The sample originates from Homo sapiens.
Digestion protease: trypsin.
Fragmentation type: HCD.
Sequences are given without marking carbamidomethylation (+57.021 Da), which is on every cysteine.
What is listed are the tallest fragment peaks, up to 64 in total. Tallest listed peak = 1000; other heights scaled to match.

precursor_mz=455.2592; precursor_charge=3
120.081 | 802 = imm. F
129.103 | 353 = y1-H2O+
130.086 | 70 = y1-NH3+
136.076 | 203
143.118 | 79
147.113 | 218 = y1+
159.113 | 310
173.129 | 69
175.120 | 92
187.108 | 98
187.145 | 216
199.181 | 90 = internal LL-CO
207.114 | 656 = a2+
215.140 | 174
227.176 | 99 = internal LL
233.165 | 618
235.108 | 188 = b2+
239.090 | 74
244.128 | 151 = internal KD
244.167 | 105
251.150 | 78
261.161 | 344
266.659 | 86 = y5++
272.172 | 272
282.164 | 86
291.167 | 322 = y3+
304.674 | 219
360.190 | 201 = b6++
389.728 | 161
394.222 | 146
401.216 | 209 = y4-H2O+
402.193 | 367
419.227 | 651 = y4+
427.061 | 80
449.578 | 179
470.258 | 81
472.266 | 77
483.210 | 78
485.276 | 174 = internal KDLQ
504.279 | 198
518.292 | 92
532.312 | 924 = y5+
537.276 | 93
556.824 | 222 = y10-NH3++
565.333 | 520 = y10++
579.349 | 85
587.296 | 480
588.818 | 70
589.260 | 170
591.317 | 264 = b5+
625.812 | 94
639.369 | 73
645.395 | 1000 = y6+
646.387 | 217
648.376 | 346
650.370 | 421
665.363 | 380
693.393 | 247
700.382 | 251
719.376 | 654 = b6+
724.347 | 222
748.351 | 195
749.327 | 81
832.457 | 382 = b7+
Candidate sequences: {"SFKDLQLLQGSK": "firm"}
Chemical formula: C61H102N16O19; Precursor error: +3.7 ppm; Intensity explained: 51%; Bond coverage: 7 of 11; From protein: Fanconi anemia group I protein (FANCI, Q9NVI1); Location: 337-348; Organism: Homo sapiens; Residues whose order the peaks leave open: S1-F2, K3-L5, G10-S11